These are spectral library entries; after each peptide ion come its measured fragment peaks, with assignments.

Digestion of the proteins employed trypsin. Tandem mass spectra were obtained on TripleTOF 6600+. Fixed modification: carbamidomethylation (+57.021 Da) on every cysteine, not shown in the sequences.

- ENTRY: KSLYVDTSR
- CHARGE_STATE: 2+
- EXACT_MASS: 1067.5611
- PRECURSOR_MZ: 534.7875
- 129.102  95
- 136.075  16 = Imm-Y
- 216.133  12 = b2
- 235.145  23
- 263.140  10
- 363.200  31 = y3
- 399.864  33
- 417.876  10
- 452.821  47
- 478.231  22 = y4
- 492.289  10 = b4
- 493.851  53
- 523.332  16
- 525.778  35 = prec-H2O 2+
- 526.272  37 = prec-NH3 2+
- 533.122  14
- 577.290  31 = y5
- 706.377  22 = b6
- 740.359  67 = y6
- 805.410  12
- 806.399  44
- 853.441  71 = y7
- 922.473  18 = y8-H2O
- 940.471  191 = y8
- 950.442  11
- 969.458  12
- 1068.568  999 = prec
$$$$
Conf.: confident

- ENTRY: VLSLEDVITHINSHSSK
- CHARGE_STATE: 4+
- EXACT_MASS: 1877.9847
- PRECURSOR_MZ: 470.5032
- 129.104  60 = y1-H2O
- 147.069  40
- 147.115  40 = y1
- 169.130  40
- 173.129  386
- 183.150  159
- 185.165  259 = a2
- 197.130  112
- 211.146  100
- 213.160  100 = b2
- 330.170  80 = int SLE
- 341.021  80
- 342.020  100
- 342.189  119
- 386.230  60
- 430.094  179
- 505.757  159 = y9 2+
- 538.302  80
- 562.297  100 = y10 2+
- 563.358  119
- 590.868  26
- 639.398  139
- 669.346  139 = y12 2+
- 724.866  179 = y13-H2O 2+
- 733.871  836 = y13 2+
- 771.455  162
- 807.464  60
- 808.512  20
- 825.412  40 = y15-NH3 2+
- 833.933  41 = y15 2+
- 853.440  17
- 869.393  17
- 870.532  119
- 881.454  17 = y16-H2O 2+
- 909.468  80 = y8
- 921.498  17
- 969.593  119
- 979.602  17
- 995.993  17
- 996.410  17
- 1010.509  80 = y9
- 1049.551  40
- 1066.642  259
- 1066.646  999
- 1083.536  17
- 1131.701  17
- 1135.536  17
- 1148.571  17
- 1149.609  17
- 1179.725  139
- 1259.611  18
- 1276.790  696
- 1407.825  318
- 1579.820  60 = y14
$$$$
Conf.: confident

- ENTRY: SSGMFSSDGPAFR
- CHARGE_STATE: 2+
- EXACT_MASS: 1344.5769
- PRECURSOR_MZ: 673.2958
- 120.081  152 = Imm-F
- 129.100  152
- 147.083  76
- 147.111  152
- 175.119  152 = y1
- 214.084  152 = b3-H2O
- 232.093  458 = b3
- 251.121  305
- 287.128  152
- 301.116  152
- 322.175  152
- 335.141  152 = a4
- 345.013  152
- 355.083  229
- 357.062  195
- 363.136  152 = b4
- 405.204  152
- 434.200  305
- 482.207  229
- 547.292  636 = y5
- 614.757  152
- 616.237  152
- 639.738  152
- 661.331  152
- 662.328  233 = y6
- 714.430  152
- 733.396  152
- 749.358  458 = y7
- 750.378  458
- 799.286  152 = b8
- 805.401  152
- 819.355  152 = y8-NH3
- 836.388  999 = y8
- 878.378  152
- 898.400  152
- 943.445  76
- 943.493  107
- 947.519  229
- 966.445  152 = y9-NH3
- 983.447  610 = y9
- 997.590  152
- 1006.403  76 = b11-H2O
- 1006.469  76
- 1072.483  76
- 1072.543  76
- 1076.595  152
- 1171.537  229 = y11
- 1268.585  64
- 1341.540  64
- 1394.644  64
- 1411.686  64
- 1417.659  68
$$$$
Conf.: confident